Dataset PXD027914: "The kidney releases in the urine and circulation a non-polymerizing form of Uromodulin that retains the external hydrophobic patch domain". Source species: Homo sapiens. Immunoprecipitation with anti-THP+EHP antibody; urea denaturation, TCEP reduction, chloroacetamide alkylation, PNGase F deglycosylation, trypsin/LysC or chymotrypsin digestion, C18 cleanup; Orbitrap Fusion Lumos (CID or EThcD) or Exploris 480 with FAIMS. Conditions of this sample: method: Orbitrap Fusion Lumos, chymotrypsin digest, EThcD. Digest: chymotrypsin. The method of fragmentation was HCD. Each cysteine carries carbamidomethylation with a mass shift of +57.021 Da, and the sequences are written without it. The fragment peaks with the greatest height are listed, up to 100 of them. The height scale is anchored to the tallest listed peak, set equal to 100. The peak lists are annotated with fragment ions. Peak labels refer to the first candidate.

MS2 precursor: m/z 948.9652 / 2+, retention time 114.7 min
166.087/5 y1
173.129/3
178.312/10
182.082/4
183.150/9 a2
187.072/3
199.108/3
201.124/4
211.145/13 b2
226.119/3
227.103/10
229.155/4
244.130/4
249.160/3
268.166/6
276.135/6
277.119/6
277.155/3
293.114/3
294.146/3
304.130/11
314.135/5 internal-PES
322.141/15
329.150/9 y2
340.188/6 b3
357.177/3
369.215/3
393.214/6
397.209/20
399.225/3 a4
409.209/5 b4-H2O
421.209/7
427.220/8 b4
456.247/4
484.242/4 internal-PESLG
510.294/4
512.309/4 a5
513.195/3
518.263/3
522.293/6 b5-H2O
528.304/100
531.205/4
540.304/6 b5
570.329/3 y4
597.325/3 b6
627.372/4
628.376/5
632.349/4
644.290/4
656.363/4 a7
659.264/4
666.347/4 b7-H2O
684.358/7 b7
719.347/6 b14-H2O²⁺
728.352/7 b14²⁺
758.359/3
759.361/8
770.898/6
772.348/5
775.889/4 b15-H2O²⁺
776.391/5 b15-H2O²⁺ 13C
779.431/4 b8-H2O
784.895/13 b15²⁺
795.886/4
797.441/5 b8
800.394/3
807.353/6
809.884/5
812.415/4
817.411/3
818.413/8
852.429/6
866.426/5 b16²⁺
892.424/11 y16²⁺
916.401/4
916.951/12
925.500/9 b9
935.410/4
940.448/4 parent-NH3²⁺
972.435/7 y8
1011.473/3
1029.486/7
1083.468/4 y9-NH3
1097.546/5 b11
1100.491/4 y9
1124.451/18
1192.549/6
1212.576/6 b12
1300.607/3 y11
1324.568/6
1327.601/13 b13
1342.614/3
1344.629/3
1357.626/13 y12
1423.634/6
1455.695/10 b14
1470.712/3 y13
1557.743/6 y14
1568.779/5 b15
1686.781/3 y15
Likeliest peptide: IPESLGSLQGDDDKIYF - 99%
Modifications: none
Chemical formula: C85H129N19O30
Calculated mass: 1895.9153 Da
Precursor mass error: +0.3 ppm
Share of listed intensity explained: 39%
Cleavages seen: 15 of 16
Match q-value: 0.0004
Protein's organism: Homo sapiens
Precursor neutral mass: 1895.916 Da